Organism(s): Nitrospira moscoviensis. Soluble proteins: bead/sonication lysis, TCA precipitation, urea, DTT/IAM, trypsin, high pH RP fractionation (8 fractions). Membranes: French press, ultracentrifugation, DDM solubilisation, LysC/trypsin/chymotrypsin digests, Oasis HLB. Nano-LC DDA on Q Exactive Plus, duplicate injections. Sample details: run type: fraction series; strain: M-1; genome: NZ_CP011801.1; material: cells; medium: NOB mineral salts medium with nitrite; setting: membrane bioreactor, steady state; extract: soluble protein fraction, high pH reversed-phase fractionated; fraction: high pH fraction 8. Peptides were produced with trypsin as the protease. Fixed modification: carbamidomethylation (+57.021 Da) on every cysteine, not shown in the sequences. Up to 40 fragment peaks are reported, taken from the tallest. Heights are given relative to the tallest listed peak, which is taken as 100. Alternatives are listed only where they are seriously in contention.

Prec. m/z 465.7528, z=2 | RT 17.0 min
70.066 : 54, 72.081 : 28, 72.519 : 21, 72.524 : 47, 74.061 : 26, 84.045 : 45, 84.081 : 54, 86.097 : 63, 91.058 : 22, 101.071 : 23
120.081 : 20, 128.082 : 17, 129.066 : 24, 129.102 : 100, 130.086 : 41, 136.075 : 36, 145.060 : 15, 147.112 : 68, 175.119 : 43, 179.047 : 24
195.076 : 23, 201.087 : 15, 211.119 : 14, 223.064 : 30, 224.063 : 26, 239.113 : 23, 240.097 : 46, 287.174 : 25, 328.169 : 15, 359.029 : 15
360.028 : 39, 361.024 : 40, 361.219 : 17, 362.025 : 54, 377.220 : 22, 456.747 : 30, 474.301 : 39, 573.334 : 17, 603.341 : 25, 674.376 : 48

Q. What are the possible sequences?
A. QQAELSVR (prob. 0.99)

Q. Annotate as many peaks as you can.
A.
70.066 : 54 n/a, 72.081 : 28 Imm-V, 72.519 : 21 n/a, 72.524 : 47 n/a, 74.061 : 26 n/a, 84.045 : 45 Imm-E-H2O, 84.081 : 54 n/a, 86.097 : 63 Imm-L/I, 91.058 : 22 n/a, 101.071 : 23 a1
120.081 : 20 n/a, 128.082 : 17 n/a, 129.066 : 24 n/a, 129.102 : 100 n/a, 130.086 : 41 n/a, 136.075 : 36 n/a, 145.060 : 15 n/a, 147.112 : 68 n/a, 175.119 : 43 y1, 179.047 : 24 n/a
195.076 : 23 n/a, 201.087 : 15 n/a, 211.119 : 14 n/a, 223.064 : 30 n/a, 224.063 : 26 n/a, 239.113 : 23 b2-H2O, 240.097 : 46 b2-NH3, 287.174 : 25 n/a, 328.169 : 15 n/a, 359.029 : 15 n/a
360.028 : 39 n/a, 361.024 : 40 n/a, 361.219 : 17 y3, 362.025 : 54 n/a, 377.220 : 22 n/a, 456.747 : 30 precursor-H2O^2, 474.301 : 39 y4, 573.334 : 17 n/a, 603.341 : 25 y5, 674.376 : 48 y6

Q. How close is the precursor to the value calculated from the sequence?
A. -2.1 ppm, based on a calculated m/z of 465.7538.

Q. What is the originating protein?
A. Putative Cytochrome c biogenesis protein, ResB-like (NITMOv2_0705, A0A0K2G842), residues 135 to 142.

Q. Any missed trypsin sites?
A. Count: 0.